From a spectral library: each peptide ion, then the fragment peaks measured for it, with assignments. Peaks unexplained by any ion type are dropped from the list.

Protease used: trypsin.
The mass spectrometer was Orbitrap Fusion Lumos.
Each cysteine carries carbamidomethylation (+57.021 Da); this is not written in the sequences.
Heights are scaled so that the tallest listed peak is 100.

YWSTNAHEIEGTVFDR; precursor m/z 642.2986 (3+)
1. 110.07: 15 imm. H
2. 120.08: 3 imm. F
3. 136.08: 77 imm. Y
4. 159.09: 21 imm. W
5. 175.12: 23 y1+
6. 209.10: 3 int(AH)
7. 216.10: 2 int(TN)
8. 267.11: 8 int(HE)
9. 273.12: 4 y2-NH3+
10. 285.12: 3 int(STN-H2O)
11. 303.13: 5 int(STN)
12. 322.15: 55 a2+
13. 338.14: 4 int(AHE)
14. 350.15: 17 b2+
15. 374.17: 6 int(STNA)
16. 420.19: 4 y3-NH3+
17. 437.22: 9 y3+
18. 536.28: 7 y4+
19. 694.35: 43 y6+
20. 735.85: 3 y13-H2O++
21. 805.38: 5 y7-H2O+
22. 823.39: 43 y7+
23. 872.41: 3 y15-H2O++
24. 918.46: 2 y8-H2O+
25. 936.48: 56 y8+
26. 1047.50: 9 y9-H2O+
27. 1065.52: 63 y9+
28. 1184.56: 5 y10-H2O+
29. 1202.58: 71 y10+
30. 1273.61: 8 y11+
31. 1488.71: 15 y13+
32. 1557.72: 25 y14-H2O+
33. 1575.74: 100 y14+
34. 1744.79: 14 y15-NH3+
35. 1761.82: 24 y15+
P(correct): 99%